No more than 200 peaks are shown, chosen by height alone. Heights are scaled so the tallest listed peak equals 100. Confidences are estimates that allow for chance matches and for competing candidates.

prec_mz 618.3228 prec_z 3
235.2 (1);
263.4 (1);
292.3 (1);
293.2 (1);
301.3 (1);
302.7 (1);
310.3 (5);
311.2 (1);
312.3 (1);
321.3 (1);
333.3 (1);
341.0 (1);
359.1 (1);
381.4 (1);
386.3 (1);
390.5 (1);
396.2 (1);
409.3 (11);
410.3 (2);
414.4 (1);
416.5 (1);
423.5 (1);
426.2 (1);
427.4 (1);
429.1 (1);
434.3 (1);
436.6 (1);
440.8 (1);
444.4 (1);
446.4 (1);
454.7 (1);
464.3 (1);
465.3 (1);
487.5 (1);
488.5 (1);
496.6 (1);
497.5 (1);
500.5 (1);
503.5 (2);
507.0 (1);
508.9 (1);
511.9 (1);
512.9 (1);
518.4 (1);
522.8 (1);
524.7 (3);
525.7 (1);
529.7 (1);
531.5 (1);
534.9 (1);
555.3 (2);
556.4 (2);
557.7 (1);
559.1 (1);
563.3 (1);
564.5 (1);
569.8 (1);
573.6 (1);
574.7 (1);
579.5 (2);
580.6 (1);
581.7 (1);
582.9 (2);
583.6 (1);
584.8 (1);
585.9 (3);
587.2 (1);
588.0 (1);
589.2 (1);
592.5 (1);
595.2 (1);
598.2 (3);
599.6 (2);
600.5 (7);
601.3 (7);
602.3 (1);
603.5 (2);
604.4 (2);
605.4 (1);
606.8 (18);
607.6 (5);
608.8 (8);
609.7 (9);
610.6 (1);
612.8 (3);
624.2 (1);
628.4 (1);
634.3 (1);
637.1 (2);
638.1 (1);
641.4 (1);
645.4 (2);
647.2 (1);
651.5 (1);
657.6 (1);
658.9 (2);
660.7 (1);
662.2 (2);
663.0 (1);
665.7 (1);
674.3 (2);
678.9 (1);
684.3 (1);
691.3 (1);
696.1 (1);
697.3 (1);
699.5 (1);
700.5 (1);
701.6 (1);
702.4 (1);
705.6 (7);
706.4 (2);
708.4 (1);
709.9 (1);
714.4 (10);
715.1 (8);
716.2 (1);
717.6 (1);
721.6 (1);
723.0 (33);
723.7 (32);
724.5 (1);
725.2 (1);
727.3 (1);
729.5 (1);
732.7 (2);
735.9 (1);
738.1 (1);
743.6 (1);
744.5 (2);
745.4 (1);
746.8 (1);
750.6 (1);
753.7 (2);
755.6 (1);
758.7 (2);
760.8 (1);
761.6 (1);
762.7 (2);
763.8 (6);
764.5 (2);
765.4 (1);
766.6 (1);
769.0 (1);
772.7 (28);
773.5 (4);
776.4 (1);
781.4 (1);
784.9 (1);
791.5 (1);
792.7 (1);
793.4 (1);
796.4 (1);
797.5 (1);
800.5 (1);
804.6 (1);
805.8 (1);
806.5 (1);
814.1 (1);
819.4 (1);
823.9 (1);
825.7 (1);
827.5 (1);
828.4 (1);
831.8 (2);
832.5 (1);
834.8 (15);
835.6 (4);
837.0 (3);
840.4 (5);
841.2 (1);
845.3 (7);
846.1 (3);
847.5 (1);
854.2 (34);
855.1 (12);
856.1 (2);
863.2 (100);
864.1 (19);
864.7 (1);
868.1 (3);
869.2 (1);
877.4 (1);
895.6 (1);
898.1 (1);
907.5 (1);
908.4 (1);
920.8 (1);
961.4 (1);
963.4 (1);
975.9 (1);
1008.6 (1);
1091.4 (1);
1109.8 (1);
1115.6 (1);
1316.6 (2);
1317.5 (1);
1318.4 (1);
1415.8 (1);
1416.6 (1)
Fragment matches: 310.3 -> y2, 409.3 -> y3, 555.3 -> y9²⁺, 662.2 -> y12²⁺, 705.6 -> y13²⁺, 762.7 -> y14²⁺, 834.8 -> y16²⁺, 863.2 -> y17²⁺, 645.4 -> b8, 608.8 -> b13²⁺, 723.0 -> b15²⁺, 772.7 -> b16²⁺, 854.2 -> b17²⁺, 410.3 -> y3 isotope
Putative IDs:
1. KGGSNSGGVTTNRLDVYK, very high, 99%
PTMs: none | Explained intensity: 44% | Backbone bonds with an ion: 11 of 17 | Measured neutral mass: 1851.947 Da | Order not shown by the fragments: G3-S4, T10-R13, L14-D15

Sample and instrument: The study's record names Bathymodiolus thermophilus and Bathymodiolus azoricus. Recorded for this sample: material: gill tissue. Proteins were subjected to digestion with trypsin. Expect fragment mass errors of up to 0.5 m/z.